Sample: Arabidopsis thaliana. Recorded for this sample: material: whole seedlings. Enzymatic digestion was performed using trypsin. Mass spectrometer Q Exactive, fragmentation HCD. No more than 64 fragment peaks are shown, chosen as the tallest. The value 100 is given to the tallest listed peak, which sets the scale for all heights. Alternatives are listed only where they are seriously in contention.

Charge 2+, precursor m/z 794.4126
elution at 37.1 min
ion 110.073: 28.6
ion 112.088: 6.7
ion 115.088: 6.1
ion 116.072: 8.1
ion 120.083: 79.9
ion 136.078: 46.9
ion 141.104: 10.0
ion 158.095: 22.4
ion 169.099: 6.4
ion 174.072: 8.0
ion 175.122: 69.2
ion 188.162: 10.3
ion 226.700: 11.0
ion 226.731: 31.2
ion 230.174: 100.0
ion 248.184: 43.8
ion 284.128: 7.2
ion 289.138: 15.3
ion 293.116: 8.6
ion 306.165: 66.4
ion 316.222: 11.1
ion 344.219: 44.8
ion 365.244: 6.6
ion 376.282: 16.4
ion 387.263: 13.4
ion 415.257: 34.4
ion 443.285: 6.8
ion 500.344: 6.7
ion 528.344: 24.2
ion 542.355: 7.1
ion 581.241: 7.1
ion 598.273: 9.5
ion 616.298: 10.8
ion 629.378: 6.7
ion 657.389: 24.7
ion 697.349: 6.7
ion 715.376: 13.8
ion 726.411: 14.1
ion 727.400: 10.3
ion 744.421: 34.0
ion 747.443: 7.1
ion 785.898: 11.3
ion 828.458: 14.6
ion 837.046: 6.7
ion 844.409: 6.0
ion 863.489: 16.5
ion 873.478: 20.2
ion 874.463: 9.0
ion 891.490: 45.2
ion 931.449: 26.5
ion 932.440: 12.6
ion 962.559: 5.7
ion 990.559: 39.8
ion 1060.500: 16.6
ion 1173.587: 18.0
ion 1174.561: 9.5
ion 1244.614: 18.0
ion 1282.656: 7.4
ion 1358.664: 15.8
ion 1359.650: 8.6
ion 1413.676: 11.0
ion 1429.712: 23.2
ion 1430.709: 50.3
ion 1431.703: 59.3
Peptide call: (tmt)-NALESFVYEMR
ID confidence: very strong
Calculated monoisotopic mass: 1586.7966 Da; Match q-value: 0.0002; Residues whose order the peaks leave open: Y8-E9
Assignments: {"175.122": "y1 +R", "306.165": "y2 +M", "598.273": "y4 +YE", "697.349": "y5 +V", "844.409": "y6 +F", "931.449": "y7 +S", "1060.500": "y8 +E", "1173.587": "y9 +L", "1244.614": "y10 +A", "344.219": "b1 +(tmt)-N", "415.257": "b2 +A", "528.344": "b3 +L", "657.389": "b4 +E", "744.421": "b5 +S", "891.490": "b6 +F", "990.559": "b7 +V", "1282.656": "b9 +YE", "158.095": "y1-NH3", "289.138": "y2-NH3", "581.241": "y4-NH3", "726.411": "b5-H2O", "727.400": "b5-NH3", "873.478": "b6-H2O", "874.463": "b6-NH3", "316.222": "a1", "387.263": "a2", "500.344": "a3", "863.489": "a6", "962.559": "a7", "785.898": "prec-NH3²⁺", "293.116": "int YE", "112.088": "Imm-R-NH3", "120.083": "Imm-F", "136.078": "Imm-Y", "230.174": "whole tag", "932.440": "y7 13C"}